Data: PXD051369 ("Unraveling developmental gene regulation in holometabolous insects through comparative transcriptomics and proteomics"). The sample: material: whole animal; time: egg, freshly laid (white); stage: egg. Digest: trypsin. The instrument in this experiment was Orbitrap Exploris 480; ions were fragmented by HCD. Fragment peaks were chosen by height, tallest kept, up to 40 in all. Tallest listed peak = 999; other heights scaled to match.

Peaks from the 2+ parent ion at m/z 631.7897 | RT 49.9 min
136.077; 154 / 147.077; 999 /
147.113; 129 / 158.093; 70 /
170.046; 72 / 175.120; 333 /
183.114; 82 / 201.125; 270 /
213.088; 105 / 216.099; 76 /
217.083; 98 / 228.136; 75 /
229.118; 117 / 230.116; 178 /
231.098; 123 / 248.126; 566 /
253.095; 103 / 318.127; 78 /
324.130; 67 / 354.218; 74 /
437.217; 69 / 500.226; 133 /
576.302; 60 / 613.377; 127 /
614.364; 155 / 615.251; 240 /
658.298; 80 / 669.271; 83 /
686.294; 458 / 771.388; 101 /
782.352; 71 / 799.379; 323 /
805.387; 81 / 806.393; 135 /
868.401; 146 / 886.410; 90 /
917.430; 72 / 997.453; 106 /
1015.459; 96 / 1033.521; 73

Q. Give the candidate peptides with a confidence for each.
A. NTFHDAISETQ
P(correct): 0.99

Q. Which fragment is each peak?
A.
  147.077 y1
  183.114 internal IS-18
  201.125 internal IS
  216.099 b2
  217.083 internal SE
  230.116 y2-18
  231.098 y2-17
  248.126 y2
  253.095 internal HD
  324.130 internal HDA
  437.217 internal HDAI
  500.226 b4
  615.251 b5
  658.298 a6
  669.271 b6-17
  686.294 b6
  771.388 a7
  782.352 b7-17
  799.379 b7
  868.401 b8-18
  886.410 b8
  997.453 b9-18
  1015.459 b9

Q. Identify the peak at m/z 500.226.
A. Peak m/z 500.226 -> b4: the first 4 residues (NTFH), charge 1+.